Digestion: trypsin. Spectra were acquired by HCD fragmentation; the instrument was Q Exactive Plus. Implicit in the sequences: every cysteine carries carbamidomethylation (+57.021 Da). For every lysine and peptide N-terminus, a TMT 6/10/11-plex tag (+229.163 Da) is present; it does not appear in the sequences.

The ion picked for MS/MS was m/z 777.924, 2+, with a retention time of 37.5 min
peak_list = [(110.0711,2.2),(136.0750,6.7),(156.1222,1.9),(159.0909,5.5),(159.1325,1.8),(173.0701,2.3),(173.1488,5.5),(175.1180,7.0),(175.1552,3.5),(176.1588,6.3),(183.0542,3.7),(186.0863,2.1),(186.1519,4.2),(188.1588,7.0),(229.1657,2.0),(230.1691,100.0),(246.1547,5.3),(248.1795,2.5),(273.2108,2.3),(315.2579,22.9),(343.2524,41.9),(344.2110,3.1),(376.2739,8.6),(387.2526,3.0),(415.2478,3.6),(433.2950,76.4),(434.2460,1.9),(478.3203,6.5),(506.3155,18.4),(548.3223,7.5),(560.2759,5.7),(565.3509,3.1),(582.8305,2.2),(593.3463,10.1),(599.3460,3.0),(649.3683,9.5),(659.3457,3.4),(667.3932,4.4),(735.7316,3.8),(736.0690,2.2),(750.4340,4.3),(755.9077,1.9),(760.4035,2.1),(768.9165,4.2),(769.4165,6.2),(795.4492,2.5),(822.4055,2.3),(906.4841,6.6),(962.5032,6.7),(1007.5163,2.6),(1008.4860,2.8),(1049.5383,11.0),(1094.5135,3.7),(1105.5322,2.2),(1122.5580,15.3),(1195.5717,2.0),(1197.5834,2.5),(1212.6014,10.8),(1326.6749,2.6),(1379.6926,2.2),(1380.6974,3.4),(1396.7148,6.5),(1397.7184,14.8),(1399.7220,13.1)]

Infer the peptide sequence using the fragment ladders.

For the precursor at m/z 777.924 in charge state 2+, the neutral mass is 1553.833 Da.

With water plus a proton (19.018) as the starting point, the y ladder from the C-terminus reads:
y1 376.2739: +357.2561 = K(+229.16)
y2 433.2950: +57.0211 = G
y3 548.3223: +115.0273 = D
y4 649.3683: +101.0460 = T
y 962.5032: +313.1349 = an unassigned stretch
y 1049.5383: +87.0351 = S
y 1212.6014: +163.0631 = Y
From the final y ion to the whole peptide (MH+): 342.24 = L/I with the terminal +229.16

Series: b; read from: N-terminus; start: a proton (1.007):
b1 343.2524: +342.2451 = L/I with the terminal +229.16
b2 506.3155: +163.0631 = Y
b3 593.3463: +87.0308 = S
b 906.4841: +313.1378 = an unassigned stretch
b 1122.5580: +216.0739 = a gap, perhaps D + T, or E + S
MH+ - H2O - last b ion: 414.27 = a gap, perhaps G + K(+229.16)

What the steps support is LYS<313.1378>TDGK; they leave the rest open. Each L may be isoleucine.

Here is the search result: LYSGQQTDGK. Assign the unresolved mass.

The gap of 313.1378 is GQQ, calculated 313.139.
Total: 1553.846 Da calculated, 1553.833 Da from the precursor.

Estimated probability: 99%
Peaks accounted for: y1 at 376.27, y2 at 433.30, y3 at 548.32, y4 at 649.37, y7 at 962.50, y8 at 1049.54, y9 at 1212.60, b1 at 343.25, b2 at 506.32, b3 at 593.35, b6 at 906.48, b8 at 1122.56, y5-NH3 at 760.40, y9-NH3 at 1195.57, b8-NH3 at 1105.53, a1 at 315.26, a2 at 478.32, a3 at 565.35, precursor-H2O 2+ at 768.92, precursor-NH3 2+ at 769.42, int. GQ at 186.09, imm(Y) at 136.08, cleaved tag at 230.17